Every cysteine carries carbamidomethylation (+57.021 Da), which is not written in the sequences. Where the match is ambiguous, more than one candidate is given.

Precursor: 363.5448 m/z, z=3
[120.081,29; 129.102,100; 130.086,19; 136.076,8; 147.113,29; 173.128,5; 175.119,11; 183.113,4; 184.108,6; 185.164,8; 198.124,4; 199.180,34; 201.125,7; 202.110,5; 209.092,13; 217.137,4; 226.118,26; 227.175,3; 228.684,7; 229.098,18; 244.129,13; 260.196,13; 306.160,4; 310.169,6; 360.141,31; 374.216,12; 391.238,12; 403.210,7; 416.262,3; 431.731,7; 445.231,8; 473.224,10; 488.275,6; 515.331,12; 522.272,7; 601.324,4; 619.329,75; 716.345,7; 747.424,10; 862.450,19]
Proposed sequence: LIDKPMMIK, 99%
Mods: none
Calculated mass: 1087.6134 Da
Explained intensity: 67%
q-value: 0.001
Observed mass: 1087.613 Da
Explained peaks: [(129.102, "y1-H2O"), (130.086, "y1-NH3"), (147.113, "y1"), (199.180, "a2"), (227.175, "b2"), (244.129, "int. DK"), (260.196, "y2"), (310.169, "y5^2+"), (360.141, "int. PMM"), (374.216, "y6^2+"), (391.238, "y3"), (431.731, "y7^2+"), (473.224, "int. PMMI"), (488.275, "y8^2+"), (522.272, "y4"), (619.329, "y5"), (747.424, "y6"), (862.450, "y7")]

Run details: Enzyme used for proteolysis: trypsin. Run on Q Exactive HF, fragmented with HCD.